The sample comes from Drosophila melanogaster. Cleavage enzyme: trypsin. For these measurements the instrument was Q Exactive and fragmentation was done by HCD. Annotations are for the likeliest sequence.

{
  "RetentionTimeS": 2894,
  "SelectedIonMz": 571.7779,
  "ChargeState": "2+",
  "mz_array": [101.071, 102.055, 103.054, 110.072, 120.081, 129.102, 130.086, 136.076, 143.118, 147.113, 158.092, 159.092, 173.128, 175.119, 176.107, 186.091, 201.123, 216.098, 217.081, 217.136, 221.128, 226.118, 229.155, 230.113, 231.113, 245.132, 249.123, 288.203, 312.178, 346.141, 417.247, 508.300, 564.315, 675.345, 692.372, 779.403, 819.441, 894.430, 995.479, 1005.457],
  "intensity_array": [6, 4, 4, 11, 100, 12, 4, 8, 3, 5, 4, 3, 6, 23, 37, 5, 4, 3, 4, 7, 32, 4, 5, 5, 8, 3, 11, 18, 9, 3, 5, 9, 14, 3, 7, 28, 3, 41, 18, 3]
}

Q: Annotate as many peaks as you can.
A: y1 +R = 175.12; y2 +I = 288.20; y3 +E = 417.25; y4 +F = 564.32; y5 +Q = 692.37; y6 +S = 779.40; y7 +D = 894.43; y8 +T = 995.48; b2 +FT = 249.12; y1-NH3 = 158.09; y5-NH3 = 675.35; b2-H2O = 231.11; b3-H2O = 346.14; a2 = 221.13; int. SQ = 216.10; int. TD = 217.08; imm(Q) = 101.07; imm(E) = 102.06; imm(F) = 120.08

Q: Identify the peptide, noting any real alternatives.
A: FTDSQFEIR (99%)